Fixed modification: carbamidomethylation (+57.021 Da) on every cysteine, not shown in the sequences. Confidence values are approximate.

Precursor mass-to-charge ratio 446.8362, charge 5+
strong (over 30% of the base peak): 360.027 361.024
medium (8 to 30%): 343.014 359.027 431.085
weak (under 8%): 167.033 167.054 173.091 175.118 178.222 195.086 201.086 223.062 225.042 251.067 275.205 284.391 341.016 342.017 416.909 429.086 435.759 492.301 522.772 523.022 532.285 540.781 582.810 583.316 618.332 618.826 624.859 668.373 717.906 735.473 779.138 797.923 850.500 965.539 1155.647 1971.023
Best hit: AAGHEAVCVSHQLPVETLRR
ID confidence: strong, 90%
Mods: only the fixed ones; Formula: C94H156N32O29S; Theoretical neutral mass: 2229.1437 Da; Precursor mass error: +0.4 ppm; Share of listed intensity explained: 8%; Cleavages seen: 7 of 19; Organism: Mycolicibacterium smegmatis; Precursor neutral mass: 2229.145 Da; Residues the ladder does not order: A1-V7, H11-Q12, P14-R19
Fragment assignments: 668.373 -> y11²⁺ | 492.301 -> y8²⁺ | 435.759 -> y7²⁺ | 416.909 -> y10³⁺ | 532.285 -> y13³⁺ | 624.859 -> y10²⁺ | 175.118 -> y1 | 797.923 -> y13²⁺ | 717.906 -> y12²⁺

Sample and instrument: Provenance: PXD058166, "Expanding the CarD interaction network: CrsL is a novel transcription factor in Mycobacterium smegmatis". The sample analysed here came from Mycolicibacterium smegmatis. FLAG pull-downs were used to find interaction partners of the essential transcription factor CarD and of ApeB in Mycobacterium smegmatis. Eluates from CarD-FLAG, ApeB-FLAG and untagged wild-type strains were analysed at exponential and stationary growth phase, one run each. Sample details: material: cells; genotype: ApeB-FLAG; treatment: anhydrotetracycline induction; dose: 10 ng/mL anhydrotetracycline; time: exponential phase (6 h); medium: Middlebrook 7H9 with 0.2% glycerol and 0.05% Tween 80; extract: anti-FLAG immunoprecipitation eluate. Protease for the digest: trypsin. Acquisition: HCD on Orbitrap Fusion Lumos.